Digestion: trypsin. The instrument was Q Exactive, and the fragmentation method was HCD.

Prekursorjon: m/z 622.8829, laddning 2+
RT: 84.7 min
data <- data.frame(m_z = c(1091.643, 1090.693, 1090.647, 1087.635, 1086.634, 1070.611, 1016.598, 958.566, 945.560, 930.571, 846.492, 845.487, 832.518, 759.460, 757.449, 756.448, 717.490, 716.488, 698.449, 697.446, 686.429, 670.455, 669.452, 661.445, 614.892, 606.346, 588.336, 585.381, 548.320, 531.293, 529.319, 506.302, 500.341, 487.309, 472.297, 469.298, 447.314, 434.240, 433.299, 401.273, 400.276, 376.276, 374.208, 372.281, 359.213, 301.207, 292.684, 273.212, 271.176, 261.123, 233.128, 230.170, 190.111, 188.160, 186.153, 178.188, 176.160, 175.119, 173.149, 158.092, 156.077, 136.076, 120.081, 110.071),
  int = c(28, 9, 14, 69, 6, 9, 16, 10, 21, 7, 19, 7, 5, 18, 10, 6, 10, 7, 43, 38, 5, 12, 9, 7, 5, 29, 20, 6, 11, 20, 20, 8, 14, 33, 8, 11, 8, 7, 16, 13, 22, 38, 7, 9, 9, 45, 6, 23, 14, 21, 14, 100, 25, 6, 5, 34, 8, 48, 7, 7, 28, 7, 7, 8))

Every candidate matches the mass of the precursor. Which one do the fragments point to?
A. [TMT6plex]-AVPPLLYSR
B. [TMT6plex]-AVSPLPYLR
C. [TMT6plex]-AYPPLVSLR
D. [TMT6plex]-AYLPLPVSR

The answer is [TMT6plex]-AVSPLPYLR, option B. A count of matched b and y ions gives 4 for A, 7 for B, 2 for C and 2 for D.

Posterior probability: 98%
Marked peaks: immonium Y (136.08), y1-NH3 (158.09), y1 (175.12), intact tag (230.17), y2-NH3 (271.18), a1 (273.21), b1 (301.21), a2 (372.28), LPY internal (374.21), b2 (400.28), y3-NH3 (434.24), b3-H2O (469.30), b3 (487.31), y4-NH3 (531.29), y4 (548.32), a5 (669.45), b5 (697.45), y7 (845.49)